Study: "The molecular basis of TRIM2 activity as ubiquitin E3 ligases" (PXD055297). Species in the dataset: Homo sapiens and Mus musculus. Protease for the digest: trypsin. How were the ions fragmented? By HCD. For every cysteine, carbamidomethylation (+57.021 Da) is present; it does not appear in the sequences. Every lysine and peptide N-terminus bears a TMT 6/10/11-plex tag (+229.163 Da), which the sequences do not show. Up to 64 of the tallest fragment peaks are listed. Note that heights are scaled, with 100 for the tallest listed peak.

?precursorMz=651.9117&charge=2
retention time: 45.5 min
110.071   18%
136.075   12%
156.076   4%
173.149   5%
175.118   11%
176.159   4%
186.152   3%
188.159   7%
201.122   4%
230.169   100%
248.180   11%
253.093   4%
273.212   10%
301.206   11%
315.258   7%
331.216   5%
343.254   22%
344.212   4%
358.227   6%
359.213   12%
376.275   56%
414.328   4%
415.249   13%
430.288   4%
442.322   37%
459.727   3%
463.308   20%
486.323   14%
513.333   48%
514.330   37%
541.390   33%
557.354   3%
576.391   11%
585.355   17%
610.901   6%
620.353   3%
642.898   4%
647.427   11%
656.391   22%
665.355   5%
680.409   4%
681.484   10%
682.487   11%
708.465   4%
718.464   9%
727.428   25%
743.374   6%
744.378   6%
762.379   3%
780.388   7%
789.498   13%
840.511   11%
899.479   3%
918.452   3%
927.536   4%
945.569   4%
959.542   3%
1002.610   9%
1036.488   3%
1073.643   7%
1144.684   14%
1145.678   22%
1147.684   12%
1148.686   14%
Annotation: 230.169 = cleaved tag | 273.212 = a1 | 301.206 = b1 | 358.227 = b2 | 376.275 = y1 | 415.249 = b3 | 463.308 = y2 | 576.391 = y3 | 585.355 = b5 | 642.898 = precursor-H2O 2+ | 647.427 = y4 | 656.391 = b6 | 718.464 = y5 | 727.428 = b7 | 789.498 = y6 | 840.511 = b8 | 927.536 = b9 | 1002.610 = y9
Peptide matches:
#1 AGGVAAAISK 0.99
Formula: C52[13C]8H105N13[15N]2O16
Theoretical neutral mass: 1301.8073 Da
Intensity explained: 43%
Neutral mass: 1301.809 Da
Order not shown by the fragments: none